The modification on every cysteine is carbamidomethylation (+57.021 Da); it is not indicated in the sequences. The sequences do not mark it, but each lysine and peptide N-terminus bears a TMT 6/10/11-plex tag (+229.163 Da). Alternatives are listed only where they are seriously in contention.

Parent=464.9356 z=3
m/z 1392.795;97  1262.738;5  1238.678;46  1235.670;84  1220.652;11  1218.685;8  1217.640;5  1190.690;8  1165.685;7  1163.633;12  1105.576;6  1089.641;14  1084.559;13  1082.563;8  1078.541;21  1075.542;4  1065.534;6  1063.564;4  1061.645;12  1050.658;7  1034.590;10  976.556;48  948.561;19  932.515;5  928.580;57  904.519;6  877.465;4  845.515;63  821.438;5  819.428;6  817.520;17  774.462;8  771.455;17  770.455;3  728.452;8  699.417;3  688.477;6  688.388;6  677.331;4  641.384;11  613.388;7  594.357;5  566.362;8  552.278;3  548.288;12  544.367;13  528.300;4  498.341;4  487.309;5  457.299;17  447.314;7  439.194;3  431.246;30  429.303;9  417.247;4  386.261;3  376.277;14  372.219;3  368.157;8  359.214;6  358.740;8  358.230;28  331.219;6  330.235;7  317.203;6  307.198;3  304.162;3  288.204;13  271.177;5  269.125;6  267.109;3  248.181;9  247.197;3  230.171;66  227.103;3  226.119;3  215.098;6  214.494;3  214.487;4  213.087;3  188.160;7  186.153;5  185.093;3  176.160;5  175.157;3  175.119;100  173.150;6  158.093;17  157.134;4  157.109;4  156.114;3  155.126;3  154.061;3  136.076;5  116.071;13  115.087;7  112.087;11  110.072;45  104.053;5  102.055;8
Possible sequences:
#1 EKEMLER, probability 99%
Mods: only the fixed ones
Monoisotopic mass: 1391.7848 Da
Error: +0.1 ppm
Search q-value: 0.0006
Annotation: 102.055 is Imm-E | 104.053 is Imm-M | 112.087 is Imm-R-NH3 | 157.109 is y_1-H2O | 158.093 is y_1-NH3 | 175.119 is y_1 | 230.171 is tag ion | 304.162 is y_2 | 331.219 is a_1 | 358.740 is b_2++ | 359.214 is b_1 | 417.247 is y_3 | 548.288 is y_4 | 677.331 is y_5 | 688.477 is a_2 | 817.520 is a_3 | 845.515 is b_3 | 948.561 is a_4 | 976.556 is b_4 | 1034.590 is y_6 | 1061.645 is a_5 | 1089.641 is b_5 | 1190.690 is a_6 | 1218.685 is b_6 | 1392.795 is p

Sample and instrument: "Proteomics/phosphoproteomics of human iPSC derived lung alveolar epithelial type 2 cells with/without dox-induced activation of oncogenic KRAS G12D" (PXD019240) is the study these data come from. The sample was obtained from Homo sapiens. Peptides were generated by digestion with trypsin. Instrument: Q Exactive HF-X. Note that fragments of known charge are reported as if singly charged.